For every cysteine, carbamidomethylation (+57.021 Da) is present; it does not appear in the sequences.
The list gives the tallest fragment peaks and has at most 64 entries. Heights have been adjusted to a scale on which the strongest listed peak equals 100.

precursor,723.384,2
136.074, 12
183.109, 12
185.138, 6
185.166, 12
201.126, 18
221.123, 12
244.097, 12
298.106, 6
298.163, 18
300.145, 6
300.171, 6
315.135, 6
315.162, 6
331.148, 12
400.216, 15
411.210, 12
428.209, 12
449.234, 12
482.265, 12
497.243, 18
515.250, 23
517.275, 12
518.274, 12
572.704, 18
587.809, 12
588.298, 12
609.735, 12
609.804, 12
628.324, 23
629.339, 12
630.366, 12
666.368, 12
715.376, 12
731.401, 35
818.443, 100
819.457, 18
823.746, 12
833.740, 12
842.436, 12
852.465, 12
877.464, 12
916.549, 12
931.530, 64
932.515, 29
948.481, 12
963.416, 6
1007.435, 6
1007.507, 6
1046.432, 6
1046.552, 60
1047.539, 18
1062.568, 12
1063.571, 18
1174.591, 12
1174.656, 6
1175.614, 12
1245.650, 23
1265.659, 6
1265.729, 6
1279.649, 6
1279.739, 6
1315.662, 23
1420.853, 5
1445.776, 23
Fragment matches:
- b2-H2O, 183.109
- b2, 201.126
- b4, 400.216
- b5-H2O, 497.243
- b5, 515.250
- y4, 517.275
- y10 2+, 587.809
- b6, 628.324
- y5, 630.366
- b7, 715.376
- y6, 731.401
- y7, 818.443
- y8, 931.530
- y9, 1046.552
- y10, 1174.591
- y11, 1245.650
- y12-NH3, 1315.662
- parent, 1445.776
Matches:
1. LSAQDISTIDNLR - 99%
Elemental formula: C60H104N18O23
Theoretical neutral mass: 1444.7522 Da
Matched intensity: 50%
Bond coverage: 8 of 12
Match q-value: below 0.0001
Precursor neutral mass: 1444.753 Da

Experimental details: The sample: organism: Schwanniomyces etchellsii; strain: CECT 11406; material: yeast cells. The enzyme used for digestion was trypsin. The data come from TripleTOF 6600+.